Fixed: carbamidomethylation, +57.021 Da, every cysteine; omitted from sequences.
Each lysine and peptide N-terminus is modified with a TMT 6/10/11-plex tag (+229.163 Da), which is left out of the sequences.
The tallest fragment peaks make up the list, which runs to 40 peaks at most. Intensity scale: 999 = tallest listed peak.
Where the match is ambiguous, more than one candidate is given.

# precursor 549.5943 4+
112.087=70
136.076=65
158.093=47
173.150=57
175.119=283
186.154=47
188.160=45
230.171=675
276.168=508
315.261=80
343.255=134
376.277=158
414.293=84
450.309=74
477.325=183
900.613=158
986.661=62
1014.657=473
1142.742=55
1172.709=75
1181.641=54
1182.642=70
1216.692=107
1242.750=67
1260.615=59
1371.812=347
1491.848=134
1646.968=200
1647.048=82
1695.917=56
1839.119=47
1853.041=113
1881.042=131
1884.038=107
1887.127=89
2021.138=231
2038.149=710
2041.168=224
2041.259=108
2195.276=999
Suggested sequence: QQVYKKVEEK (prob. 60%)
Precursor neutral mass: 2194.348 Da
Matched peaks:
112.087=70 [?]
136.076=65 [imm. Y]
158.093=47 [?]
173.150=57 [?]
175.119=283 [?]
186.154=47 [?]
188.160=45 [?]
230.171=675 [whole tag]
276.168=508 [?]
315.261=80 [?]
343.255=134 [?]
376.277=158 [y1]
414.293=84 [?]
450.309=74 [?]
477.325=183 [?]
900.613=158 [?]
986.661=62 [?]
1014.657=473 [?]
1142.742=55 [?]
1172.709=75 [?]
1181.641=54 [?]
1182.642=70 [?]
1216.692=107 [?]
1242.750=67 [?]
1260.615=59 [?]
1371.812=347 [?]
1491.848=134 [?]
1646.968=200 [?]
1647.048=82 [?]
1695.917=56 [?]
1839.119=47 [?]
1853.041=113 [?]
1881.042=131 [?]
1884.038=107 [?]
1887.127=89 [?]
2021.138=231 [?]
2038.149=710 [?]
2041.168=224 [?]
2041.259=108 [?]
2195.276=999 [?]

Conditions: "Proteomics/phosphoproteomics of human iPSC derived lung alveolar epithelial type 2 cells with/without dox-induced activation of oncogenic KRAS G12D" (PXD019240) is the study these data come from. Sample species: Homo sapiens. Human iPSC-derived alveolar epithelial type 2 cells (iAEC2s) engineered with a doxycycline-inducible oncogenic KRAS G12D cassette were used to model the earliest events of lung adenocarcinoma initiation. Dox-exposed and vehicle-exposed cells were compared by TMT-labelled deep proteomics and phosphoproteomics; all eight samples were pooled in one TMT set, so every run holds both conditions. Sample details: strain: iPSC line with NKX2-1 GFP and SFTPC tdTomato reporters; material: iPSC-derived alveolar epithelial type 2 cells; genotype: doxycycline-inducible KRAS G12D in AAVS1; extract: whole proteome; tmt mix: doxycycline vs vehicle. Digest: trypsin. What were the spectra measured on? Q Exactive HF-X. The software merged each recognised isotope cluster into one peak at charge 1.